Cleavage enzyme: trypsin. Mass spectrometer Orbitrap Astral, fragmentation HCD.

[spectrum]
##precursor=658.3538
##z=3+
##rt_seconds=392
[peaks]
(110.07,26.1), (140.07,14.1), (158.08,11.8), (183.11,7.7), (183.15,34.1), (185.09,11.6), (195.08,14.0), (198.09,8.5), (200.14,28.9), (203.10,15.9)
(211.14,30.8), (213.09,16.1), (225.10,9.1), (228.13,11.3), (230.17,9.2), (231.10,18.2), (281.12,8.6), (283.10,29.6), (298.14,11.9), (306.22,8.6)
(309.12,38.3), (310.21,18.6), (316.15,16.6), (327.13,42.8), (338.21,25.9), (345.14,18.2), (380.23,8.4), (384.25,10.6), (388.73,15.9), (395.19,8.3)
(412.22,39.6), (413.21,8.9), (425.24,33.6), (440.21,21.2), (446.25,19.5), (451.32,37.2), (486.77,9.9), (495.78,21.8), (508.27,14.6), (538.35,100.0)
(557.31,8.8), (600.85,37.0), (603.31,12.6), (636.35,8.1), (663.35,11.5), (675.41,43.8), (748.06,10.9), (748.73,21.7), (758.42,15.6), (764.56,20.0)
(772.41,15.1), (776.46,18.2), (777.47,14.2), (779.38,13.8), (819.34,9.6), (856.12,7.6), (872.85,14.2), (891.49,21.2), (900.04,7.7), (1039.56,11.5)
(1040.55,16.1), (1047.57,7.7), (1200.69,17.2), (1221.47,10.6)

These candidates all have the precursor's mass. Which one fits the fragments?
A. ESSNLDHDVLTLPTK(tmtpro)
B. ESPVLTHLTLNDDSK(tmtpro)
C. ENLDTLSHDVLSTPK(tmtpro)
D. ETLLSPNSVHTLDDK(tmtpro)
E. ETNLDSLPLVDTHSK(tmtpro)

ETNLDSLPLVDTHSK(tmtpro), choice E. How many b and y ions match? 2 for A, 3 for B, 3 for C, 2 for D and 14 for E.

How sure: high
Peak identities: 110.07 = imm H | 183.15 = LP-CO internal | 200.14 = NL-CO internal | 203.10 = a2 | 211.14 = LP internal | 213.09 = b2-H2O | 225.10 = HS internal | 228.13 = NL internal | 231.10 = b2 | 298.14 = LDS-H2O internal | 310.21 = PLV internal | 316.15 = LDS internal | 327.13 = b3-H2O | 338.21 = y3++ | 345.14 = b3 | 388.73 = y4++ | 413.21 = DSLP internal | 425.24 = PLVD internal | 440.21 = b4-H2O | 446.25 = y5++ | 451.32 = y1 | 486.77 = y6-H2O++ | 495.78 = y6++ | 538.35 = y2 | 600.85 = y8++ | 675.41 = y3 | 758.42 = y11++ | 776.46 = y4 | 891.49 = y5 | 1200.69 = y8